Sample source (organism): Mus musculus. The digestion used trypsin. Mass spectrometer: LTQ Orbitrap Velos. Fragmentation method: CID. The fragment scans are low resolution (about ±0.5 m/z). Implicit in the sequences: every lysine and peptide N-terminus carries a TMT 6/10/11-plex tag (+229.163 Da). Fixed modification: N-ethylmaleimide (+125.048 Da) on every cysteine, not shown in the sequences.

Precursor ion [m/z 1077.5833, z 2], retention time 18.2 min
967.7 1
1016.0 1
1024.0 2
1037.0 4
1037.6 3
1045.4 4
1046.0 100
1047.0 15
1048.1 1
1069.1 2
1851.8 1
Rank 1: QKTGTAEM[Oxidation]SSILEER
Posterior probability: 25%
Alternative assignments: none
Neutral mass: 2153.152 Da
Peak assignments: 1046.0 (b(6)), 1047.0 (b(6) M+1)